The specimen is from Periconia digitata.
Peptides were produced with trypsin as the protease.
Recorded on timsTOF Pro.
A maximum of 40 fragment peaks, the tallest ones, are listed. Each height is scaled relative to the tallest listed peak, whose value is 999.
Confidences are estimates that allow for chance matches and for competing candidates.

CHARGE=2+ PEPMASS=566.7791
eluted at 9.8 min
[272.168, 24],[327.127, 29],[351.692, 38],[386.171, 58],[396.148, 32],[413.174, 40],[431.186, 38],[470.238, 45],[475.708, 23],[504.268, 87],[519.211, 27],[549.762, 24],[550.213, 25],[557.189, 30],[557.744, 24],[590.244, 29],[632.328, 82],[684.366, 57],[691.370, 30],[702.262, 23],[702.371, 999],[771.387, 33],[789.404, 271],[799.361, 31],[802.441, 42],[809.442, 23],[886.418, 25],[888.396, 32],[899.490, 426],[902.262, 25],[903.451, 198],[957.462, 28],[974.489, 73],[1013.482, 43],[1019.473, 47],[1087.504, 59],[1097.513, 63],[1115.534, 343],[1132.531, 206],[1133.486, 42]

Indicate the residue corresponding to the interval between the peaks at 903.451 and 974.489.
A gap of 71.038 fits alanine (A), residue mass 71.037.

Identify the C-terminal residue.
R, that is, arginine.

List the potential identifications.
TGANSPTLSER
Conf.: very strong

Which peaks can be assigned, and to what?
mz,ion
702.37,y6
789.40,y7
903.45,y8
504.27,y4
974.49,y9
684.37,y6-H2O
1013.48,y10-H2O
413.17,b5-H2O
431.19,b5
351.69,y6²⁺
771.39,y7-H2O
327.13,b4-NH3
957.46,y9-NH3
886.42,y8-NH3

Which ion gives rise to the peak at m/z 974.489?
m/z 974.489, ion y9, the last 9 residues (ANSPTLSER), charge 1+.

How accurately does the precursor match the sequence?
Error -7.4 ppm vs. calculated m/z 566.7833.

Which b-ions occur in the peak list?
b5.